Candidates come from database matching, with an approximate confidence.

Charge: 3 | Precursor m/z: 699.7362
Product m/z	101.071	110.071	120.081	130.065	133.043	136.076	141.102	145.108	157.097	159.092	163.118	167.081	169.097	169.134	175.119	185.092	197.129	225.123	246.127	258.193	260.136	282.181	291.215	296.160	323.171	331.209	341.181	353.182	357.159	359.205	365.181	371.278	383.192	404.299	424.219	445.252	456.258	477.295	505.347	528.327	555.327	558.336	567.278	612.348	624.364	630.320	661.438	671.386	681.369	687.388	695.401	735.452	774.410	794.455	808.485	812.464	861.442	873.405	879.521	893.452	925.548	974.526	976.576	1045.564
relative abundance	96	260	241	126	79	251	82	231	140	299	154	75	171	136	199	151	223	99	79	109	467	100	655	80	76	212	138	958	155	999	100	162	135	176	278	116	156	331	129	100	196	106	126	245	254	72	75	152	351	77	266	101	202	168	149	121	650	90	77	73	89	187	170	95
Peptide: (itraq4)-ILPPTSPSPSPALAFWK(itraq4)
Confidence: very high
Modifications: an iTRAQ 4-plex tag on the N-terminus and an iTRAQ 4-plex tag on K17
Elemental formula: C96[13C]6H157N21[15N]2O24
Calculated mass: 2096.1914 Da
Precursor mass error: -2.2 ppm
Matched intensity: 35%
Precursor neutral mass: 2096.187 Da
Peptide ends: one end was not made by the enzyme
Order not fixed by the main ion series: P3-S10
Assignments: Imm-F = 120.08, whole tag = 145.11, Imm-W = 159.09, b1 = 258.19, internal PAL = 282.18, y1 = 291.22, internal PPT = 296.16, internal PSPA = 353.18, b2 = 371.28, internal PPTS = 383.19, y2 = 477.30, internal PPTSPS = 567.28, y3 = 624.36, y4 = 695.40, b6-18 = 735.45, y5 = 808.49, y6 = 879.52, y7 = 976.58

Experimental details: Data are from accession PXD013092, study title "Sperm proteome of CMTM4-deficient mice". The sample was prepared from Mus musculus. Recorded for this sample: material: sperm; itraq mix: Cmtm4 knockout and wild type. Proteins were proteolysed with trypsin. The peptides were measured on Q Exactive.